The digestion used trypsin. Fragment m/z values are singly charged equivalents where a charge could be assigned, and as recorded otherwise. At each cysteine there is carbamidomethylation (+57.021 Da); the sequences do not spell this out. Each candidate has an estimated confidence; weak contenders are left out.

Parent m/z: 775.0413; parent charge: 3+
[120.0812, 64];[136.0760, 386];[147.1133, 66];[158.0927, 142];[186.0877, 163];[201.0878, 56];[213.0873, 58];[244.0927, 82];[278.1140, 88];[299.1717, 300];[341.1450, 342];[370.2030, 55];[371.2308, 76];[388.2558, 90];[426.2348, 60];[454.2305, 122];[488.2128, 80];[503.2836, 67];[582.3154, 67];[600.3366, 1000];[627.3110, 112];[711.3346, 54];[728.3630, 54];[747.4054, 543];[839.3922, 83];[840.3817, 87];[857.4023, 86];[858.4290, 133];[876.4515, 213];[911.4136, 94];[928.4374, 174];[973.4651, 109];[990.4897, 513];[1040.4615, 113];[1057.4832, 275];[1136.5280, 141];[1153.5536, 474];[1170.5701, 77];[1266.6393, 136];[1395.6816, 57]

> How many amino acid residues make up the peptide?
20 residues long.

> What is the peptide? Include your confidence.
{"NALAQETEAELYNEFPDQIK": "99%"}

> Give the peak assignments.
Imm-F (120.0812); Imm-Y (136.0760); y1 (147.1133); a2 (158.0927); b2 (186.0877); int EA (201.0878); int PD (213.0873); int NE (244.0927); int YN (278.1140); b3 (299.1717); int PDQ (341.1450); y3-NH3 (371.2308); y3 (388.2558); int PDQI (454.2305); int NEFP (488.2128); y4 (503.2836); y5 (600.3366); b6 (627.3110); b7-NH3 (711.3346); b7 (728.3630); y6 (747.4054); b8-H2O (839.3922); b8-NH3 (840.3817); b8 (857.4023); y7 (876.4515); b9-NH3 (911.4136); b9 (928.4374); y8-NH3 (973.4651); y8 (990.4897); b10-NH3 (1040.4615); b10 (1057.4832); y9-NH3 (1136.5280); y9 (1153.5536); b11 (1170.5701); y10 (1266.6393); y11 (1395.6816)

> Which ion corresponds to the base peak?
The ion observed at m/z 600.3366 is y5. It represents the last 5 residues (PDQIK), charge 1+.

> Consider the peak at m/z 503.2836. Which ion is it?
m/z 503.2836: y4, the last 4 residues (DQIK), charge 1+.